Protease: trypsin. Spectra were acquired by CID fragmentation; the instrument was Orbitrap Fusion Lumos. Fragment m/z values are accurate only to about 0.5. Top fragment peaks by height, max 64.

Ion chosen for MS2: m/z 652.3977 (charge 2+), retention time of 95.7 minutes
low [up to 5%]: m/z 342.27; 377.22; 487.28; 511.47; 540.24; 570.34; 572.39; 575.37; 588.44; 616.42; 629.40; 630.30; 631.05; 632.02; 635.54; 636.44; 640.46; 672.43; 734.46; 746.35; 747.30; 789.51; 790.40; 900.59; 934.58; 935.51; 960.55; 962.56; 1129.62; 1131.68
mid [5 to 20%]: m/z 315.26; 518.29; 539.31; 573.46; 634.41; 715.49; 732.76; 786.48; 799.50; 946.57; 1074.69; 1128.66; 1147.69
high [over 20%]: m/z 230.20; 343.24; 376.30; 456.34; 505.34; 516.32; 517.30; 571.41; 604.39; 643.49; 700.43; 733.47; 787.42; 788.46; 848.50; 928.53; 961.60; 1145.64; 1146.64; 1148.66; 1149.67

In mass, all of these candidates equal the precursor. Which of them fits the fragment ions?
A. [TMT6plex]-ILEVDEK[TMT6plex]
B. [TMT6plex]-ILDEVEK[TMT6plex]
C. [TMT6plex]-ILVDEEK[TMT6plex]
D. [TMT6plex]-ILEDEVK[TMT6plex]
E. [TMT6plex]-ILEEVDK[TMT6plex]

Which one? B, [TMT6plex]-ILDEVEK[TMT6plex]. Match counts for b and y ions: 8 for A, 12 for B, 9 for C, 8 for D and 6 for E.

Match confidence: 99%
Labelled peaks: 315.26 -> a1, 343.24 -> b1, 376.30 -> y1, 377.22 -> y1 M+1, 456.34 -> b2, 487.28 -> y2-H2O, 505.34 -> y2, 571.41 -> b3, 572.39 -> b3 M+1, 604.39 -> y3, 643.49 -> prec-H2O²⁺, 672.43 -> a4, 700.43 -> b4, 715.49 -> y4-H2O, 733.47 -> y4, 734.46 -> y4 M+1, 799.50 -> b5, 848.50 -> y5, 900.59 -> a6, 928.53 -> b6, 961.60 -> y6, 962.56 -> y6 M+1